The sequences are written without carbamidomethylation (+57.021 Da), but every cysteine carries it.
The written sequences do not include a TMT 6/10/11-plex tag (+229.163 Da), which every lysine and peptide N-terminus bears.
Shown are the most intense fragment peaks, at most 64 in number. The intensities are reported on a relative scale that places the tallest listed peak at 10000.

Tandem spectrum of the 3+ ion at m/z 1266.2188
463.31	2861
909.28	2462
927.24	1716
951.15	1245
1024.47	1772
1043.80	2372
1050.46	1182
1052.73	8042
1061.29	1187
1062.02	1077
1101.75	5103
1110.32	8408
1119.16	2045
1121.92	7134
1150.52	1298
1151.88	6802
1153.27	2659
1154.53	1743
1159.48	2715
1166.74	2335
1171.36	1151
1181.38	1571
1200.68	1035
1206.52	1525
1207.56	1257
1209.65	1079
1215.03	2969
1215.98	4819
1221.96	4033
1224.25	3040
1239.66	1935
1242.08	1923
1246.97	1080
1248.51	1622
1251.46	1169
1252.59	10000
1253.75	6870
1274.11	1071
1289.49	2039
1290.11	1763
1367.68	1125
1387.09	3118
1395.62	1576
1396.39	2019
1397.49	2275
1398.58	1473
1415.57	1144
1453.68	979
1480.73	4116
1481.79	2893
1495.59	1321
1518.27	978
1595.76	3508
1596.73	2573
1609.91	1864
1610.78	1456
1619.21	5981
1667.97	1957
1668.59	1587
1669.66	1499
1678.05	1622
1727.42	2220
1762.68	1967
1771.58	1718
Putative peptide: DHNS(+79.97)EDEDEDKYADDIDMPGQNFDSK - 99%
Mods: phosphorylation on S4; Formula: C147[13C]12H238N36[15N]3O64PS; Calculated monoisotopic mass: 3795.6340 Da; Matched intensity: 56%; Cleavages seen: 11 of 25; Residues the ladder does not order: D1-D6, E7-D8, E9-D10, K11-A13, M18-P19, Q21-D24, S25-K26
Explained peaks:
1252.59 → y(9)
1110.32 → b(15)-H3PO4^2
1052.73 → b(14)-H3PO4^2
1253.75 → y(9) iso1
1151.88 → y(16)^2 or y(25)^3
1101.75 → b(14)^2
1215.98 → b(16)^2
1480.73 → y(11)
1595.76 → y(12)
1387.09 → b(19)^2
1224.25 → b(17)-H3PO4^2
1481.79 → y(11) iso1
463.31 → y(2)
1596.73 → y(12) iso1
1043.80 → b(13)^2
1166.74 → b(16)-H3PO4^2
1397.49 → b(10)-H3PO4
1289.49 → b(18)-H3PO4^2
1667.97 → b(24)^2
1024.47 → y(7)
1395.62 → y(20)^2
1206.52 → b(16)-H2O^2
1398.58 → b(10)-H3PO4 iso1
1495.59 → b(10)
1251.46 → b(8)
1415.57 → b(20)^2
1367.68 → y(10)

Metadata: The sample was taken from Homo sapiens. Sample details: strain: HEK293T; material: cells; extract: phosphopeptide enrichment (Fe-NTA); fraction: 4. The enzyme used for digestion was trypsin. Instrument and fragmentation method: Orbitrap Fusion Lumos, CID. Fragment masses are of low resolution, good to about 0.5 m/z.